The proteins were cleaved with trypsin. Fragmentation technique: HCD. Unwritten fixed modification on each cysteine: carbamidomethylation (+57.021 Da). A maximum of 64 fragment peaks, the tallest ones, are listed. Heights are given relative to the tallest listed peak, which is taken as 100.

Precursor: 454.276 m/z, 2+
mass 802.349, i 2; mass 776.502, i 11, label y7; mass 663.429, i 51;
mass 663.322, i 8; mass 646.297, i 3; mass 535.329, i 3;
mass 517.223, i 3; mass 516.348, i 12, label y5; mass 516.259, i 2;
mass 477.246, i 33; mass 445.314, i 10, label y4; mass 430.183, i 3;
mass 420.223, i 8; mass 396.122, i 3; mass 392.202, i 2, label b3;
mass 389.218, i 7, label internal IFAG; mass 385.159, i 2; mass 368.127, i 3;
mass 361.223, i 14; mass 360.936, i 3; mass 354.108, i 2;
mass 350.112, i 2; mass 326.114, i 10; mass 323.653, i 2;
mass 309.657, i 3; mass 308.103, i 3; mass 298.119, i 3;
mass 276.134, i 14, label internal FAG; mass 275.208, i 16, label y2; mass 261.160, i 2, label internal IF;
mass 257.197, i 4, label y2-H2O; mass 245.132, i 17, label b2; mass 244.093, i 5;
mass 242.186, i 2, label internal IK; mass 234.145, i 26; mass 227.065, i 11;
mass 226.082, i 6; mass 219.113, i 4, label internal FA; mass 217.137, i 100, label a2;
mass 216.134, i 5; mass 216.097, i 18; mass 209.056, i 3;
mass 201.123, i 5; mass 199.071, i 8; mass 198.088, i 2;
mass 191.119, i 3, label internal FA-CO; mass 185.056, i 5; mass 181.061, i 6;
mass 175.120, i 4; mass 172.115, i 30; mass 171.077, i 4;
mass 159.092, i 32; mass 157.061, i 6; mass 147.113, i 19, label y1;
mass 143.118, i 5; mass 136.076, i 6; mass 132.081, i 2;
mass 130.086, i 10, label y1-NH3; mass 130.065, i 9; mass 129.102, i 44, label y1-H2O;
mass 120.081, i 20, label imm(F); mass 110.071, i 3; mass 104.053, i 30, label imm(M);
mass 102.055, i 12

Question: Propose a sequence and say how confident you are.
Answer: MIFAGIKK (prob. 99%)

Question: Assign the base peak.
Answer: Identity of m/z 217.137: a2 - the first 2 residues (MI), charge 1+, minus CO.

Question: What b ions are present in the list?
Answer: b2 and b3.

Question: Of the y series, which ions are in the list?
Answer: y1, y2, y4, y5 and y7.

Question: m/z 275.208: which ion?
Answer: The ion y2 gives the peak at m/z 275.208; it corresponds to the last 2 residues (KK), charge 1+.